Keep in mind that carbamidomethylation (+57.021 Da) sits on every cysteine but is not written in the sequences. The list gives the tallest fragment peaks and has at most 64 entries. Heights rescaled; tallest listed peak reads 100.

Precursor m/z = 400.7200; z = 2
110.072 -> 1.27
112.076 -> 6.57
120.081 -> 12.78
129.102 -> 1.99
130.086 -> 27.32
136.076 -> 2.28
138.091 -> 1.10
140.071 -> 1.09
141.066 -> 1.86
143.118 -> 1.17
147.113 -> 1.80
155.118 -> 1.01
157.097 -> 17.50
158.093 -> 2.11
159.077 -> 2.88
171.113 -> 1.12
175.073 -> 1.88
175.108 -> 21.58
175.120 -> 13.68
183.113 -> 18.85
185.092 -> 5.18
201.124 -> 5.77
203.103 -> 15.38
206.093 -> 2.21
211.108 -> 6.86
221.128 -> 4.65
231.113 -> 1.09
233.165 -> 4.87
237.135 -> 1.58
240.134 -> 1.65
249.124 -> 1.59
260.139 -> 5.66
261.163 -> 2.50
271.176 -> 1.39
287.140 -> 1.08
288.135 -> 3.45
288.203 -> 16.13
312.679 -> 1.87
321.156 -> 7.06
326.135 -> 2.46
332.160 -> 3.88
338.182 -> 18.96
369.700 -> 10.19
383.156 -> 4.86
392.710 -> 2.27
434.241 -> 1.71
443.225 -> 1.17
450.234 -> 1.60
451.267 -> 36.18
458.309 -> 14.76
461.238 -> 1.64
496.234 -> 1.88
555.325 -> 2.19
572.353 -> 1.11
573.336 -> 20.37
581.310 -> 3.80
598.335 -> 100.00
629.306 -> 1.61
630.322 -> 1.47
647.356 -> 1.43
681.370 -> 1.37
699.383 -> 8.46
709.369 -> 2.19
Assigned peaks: 120.081 (Imm-F), 136.076 (Imm-Y), 158.093 (y1-NH3), 175.108 (a2), 175.120 (y1), 185.092 (b2-H2O), 203.103 (b2), 221.128 (TF-CO internal), 231.113 (TF-H2O internal), 249.124 (TF internal), 321.156 (y2-NH3), 332.160 (b3-H2O), 338.182 (y2), 434.241 (y3-NH3), 451.267 (y3), 581.310 (y4-NH3), 598.335 (y4), 681.370 (y5-H2O), 699.383 (y5)
Peptide call: TTFLYR, secure, 99%
Monoisotopic mass: 799.4228 Da
Error: +3.3 ppm
Explained intensity: 55%
Protein match: Ras-related protein Rab-27B (RAB27B, O00194)
Protein positions: 23-28
Taxon: Homo sapiens
Order not shown by the fragments: none

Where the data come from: organism=Homo sapiens. The peptides result from digestion with trypsin. Fragmentation mode: HCD.